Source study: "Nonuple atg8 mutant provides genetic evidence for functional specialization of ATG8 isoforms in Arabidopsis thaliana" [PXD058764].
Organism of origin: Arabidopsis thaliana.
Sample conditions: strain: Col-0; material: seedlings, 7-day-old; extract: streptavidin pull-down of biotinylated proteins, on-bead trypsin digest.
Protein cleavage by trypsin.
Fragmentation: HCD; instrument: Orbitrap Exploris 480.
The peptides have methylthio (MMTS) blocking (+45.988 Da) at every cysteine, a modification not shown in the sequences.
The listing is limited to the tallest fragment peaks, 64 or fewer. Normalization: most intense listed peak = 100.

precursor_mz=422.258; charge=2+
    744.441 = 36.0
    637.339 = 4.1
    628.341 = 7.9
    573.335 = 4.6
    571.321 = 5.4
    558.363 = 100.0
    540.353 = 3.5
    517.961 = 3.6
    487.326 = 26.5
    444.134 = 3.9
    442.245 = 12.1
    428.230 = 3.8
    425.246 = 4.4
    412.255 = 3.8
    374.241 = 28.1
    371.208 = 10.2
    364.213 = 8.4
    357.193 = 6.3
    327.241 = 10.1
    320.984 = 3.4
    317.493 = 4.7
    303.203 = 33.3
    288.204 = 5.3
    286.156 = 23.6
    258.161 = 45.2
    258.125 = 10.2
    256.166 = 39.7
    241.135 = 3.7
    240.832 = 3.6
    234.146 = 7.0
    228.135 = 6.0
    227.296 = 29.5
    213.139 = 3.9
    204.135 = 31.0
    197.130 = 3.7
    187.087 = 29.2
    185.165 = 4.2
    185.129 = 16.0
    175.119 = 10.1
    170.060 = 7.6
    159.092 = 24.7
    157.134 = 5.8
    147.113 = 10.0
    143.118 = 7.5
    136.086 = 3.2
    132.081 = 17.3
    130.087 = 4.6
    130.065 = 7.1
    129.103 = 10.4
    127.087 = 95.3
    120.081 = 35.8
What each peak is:
147.113 y1+
204.135 y2+
303.203 y3+
374.241 y4+
487.326 y5+
558.363 y6+
744.441 y7+
286.156 b2+
357.193 b3+
129.103 y1-H2O+
130.087 y1-NH3+
364.213 y7-NH3++
258.161 a2+
157.134 AL-CO internal
185.129 AL internal
228.135 AVG internal
256.166 ALA internal
258.125 WA internal
371.208 WAL internal
442.245 WALA internal
159.092 immonium W
Sequence: VWALAVGK
Est. probability: 0.99
Molecular formula: C41H66N10O9; Monoisotopic mass: 842.5014 Da; Intensity explained: 59%; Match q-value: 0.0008; Precursor neutral mass: 842.501 Da